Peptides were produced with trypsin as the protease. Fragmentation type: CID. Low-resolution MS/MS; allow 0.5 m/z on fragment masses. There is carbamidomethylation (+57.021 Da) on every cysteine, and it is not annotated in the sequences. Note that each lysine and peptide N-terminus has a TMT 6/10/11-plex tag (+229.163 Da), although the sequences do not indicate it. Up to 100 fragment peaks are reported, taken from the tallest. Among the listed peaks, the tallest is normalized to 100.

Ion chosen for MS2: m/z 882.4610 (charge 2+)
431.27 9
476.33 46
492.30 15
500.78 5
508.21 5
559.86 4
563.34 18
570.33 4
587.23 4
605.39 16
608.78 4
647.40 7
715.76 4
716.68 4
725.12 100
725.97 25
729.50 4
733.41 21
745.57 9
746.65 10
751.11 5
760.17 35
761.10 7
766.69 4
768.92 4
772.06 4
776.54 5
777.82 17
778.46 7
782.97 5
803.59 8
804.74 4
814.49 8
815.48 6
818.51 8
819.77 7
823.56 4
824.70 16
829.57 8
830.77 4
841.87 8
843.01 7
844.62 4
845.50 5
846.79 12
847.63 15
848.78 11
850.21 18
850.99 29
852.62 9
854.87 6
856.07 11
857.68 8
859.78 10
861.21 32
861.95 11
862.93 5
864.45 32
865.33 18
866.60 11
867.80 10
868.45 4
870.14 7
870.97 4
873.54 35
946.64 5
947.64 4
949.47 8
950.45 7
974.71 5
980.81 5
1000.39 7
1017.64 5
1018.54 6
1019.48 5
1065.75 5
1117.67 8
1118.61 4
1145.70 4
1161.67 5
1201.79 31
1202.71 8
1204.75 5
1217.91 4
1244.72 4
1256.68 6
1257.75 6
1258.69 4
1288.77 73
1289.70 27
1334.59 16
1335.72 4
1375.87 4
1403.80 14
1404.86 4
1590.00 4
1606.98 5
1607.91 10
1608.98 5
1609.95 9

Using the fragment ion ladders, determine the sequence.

The precursor at m/z 882.4610, charge 2+, has a neutral mass of 1762.907 Da.

From a start of water plus a proton (19.018), the y ions read from the C-terminal end:
y(n) 647.40: +628.38 = a gap, not read here
y(n) 746.65: +99.25 = V
y(n) 845.50: +98.85 = V
y(n) 946.64: +101.14 = T
y(n) 1017.64: +71.00 = A
y(n) 1201.79: +184.15 = a gap that fits A + L/I, or P + S (order open)
y(n) 1288.77: +86.98 = S
y(n) 1403.80: +115.03 = D
The last y ion falls 360.11 short of MH+, which corresponds to M with the terminal +229.16

From the N-terminus, the b series, with one proton (1.007) as its origin:
b2 476.33: +475.32 = a gap that fits D + M, or F + V, or M(+15.99) + V, after taking off the terminal +229.16 (order open)
b3 563.34: +87.01 = S
b(n) 818.51: +255.17 = a gap that fits R + V (order open)
b(n) 1018.54: +200.03 = a gap that fits A + E, or L/I + S, or T + V (order open)
b(n) 1117.67: +99.13 = V
b(n) 1204.75: +87.08 = S
b(n) 1590.00: +385.25 = a gap, not read here
Mass difference, last b ion to MH+ minus H2O: 155.90 = R

The steps fix MDS[184.15]ATVVS[385.25]R, where a mass stands for residues that they leave open.

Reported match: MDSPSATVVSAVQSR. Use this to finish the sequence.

PS weighs 184.085, for the gap of 184.15.
AVQS weighs 385.196, for the gap of 385.25.
Whole peptide: calculated 1762.909 Da, measured 1762.907.

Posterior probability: 0.99
Explained peaks: y6 647.40, y7 +V 746.65, y8 +V 845.50, y9 +T 946.64, y10 +A 1017.64, y12 +PS 1201.79, y13 +S 1288.77, y14 +D 1403.80, b2 +MD 476.33, b3 +S 563.34, b6 +PSA 818.51, b8 +TV 1018.54, b9 +V 1117.67, b10 +S 1204.75, b14 1590.00, precursor-18(2+) 873.54, b8 13C 1019.48, b9 13C 1118.61, y12 13C 1202.71, y13 13C 1289.70, y14 13C 1404.86